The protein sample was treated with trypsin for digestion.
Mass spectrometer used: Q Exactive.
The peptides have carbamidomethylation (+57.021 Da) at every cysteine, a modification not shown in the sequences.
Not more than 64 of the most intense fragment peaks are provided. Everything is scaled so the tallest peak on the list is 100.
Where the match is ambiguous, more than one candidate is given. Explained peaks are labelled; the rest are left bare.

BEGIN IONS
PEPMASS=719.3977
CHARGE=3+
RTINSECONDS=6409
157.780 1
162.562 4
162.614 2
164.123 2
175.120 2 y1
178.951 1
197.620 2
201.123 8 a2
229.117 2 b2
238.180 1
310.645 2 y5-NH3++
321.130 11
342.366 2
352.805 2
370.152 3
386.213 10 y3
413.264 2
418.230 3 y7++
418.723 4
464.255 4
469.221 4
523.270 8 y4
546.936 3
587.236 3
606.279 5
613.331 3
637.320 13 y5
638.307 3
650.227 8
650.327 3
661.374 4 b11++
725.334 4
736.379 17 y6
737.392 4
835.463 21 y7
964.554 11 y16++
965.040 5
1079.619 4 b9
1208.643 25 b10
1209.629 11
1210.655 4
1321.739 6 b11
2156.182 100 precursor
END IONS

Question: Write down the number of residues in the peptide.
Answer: Its length is 18 residues.

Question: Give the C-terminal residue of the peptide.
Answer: It is arginine (R).

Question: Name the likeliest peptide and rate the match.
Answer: DILLRPELEEIVVNHPNR (firm, 99%)

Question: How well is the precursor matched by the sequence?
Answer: -1.7 ppm, based on a calculated m/z of 719.3989.

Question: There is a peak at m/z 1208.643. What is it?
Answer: At m/z 1208.643: b10, corresponding to the first 10 residues (DILLRPELEE), charge 1+.

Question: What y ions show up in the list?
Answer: y1, y3, y4, y5, y6, y7 and y16.

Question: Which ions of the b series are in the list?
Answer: b2, b9, b10 and b11.